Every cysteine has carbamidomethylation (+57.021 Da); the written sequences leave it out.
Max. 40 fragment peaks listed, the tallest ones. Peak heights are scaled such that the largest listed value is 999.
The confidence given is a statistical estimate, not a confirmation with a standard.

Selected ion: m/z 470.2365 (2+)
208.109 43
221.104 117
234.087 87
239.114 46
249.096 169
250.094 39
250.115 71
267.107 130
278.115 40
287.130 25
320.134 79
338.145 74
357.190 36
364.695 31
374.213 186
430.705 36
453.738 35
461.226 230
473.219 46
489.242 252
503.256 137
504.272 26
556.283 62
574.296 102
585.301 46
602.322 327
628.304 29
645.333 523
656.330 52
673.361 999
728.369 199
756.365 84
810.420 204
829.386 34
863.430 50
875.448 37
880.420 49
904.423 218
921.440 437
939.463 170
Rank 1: EHALDQAR (0.99)
Modifications: none
Chemical formula: C38H62N14O14
Calculated mass: 938.4570 Da
Cleavages seen: 5 of 7
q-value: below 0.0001
Observed mass: 938.458 Da
Order not shown by the fragments: Q6-R8
Fragment annotation: {"y6": 673.361, "y5": 602.322, "y4": 489.242, "parent-H2O++": 461.226, "y7": 810.420, "y3": 374.213, "parent": 939.463, "b2-H2O": 249.096, "b2": 267.107, "b3-H2O": 320.134, "b3": 338.145, "y6-NH3": 656.330, "y5-NH3": 585.301, "a2": 239.114, "y3-NH3": 357.190}

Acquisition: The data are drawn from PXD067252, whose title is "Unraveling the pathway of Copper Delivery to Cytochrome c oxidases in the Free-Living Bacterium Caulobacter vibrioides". In terms of species, the sample is from Caulobacter vibrioides NA1000. Conditions of this sample: strain: NA1000; material: whole cells. The peptides come from proteins digested with trypsin. What were the spectra measured on? timsTOF Pro.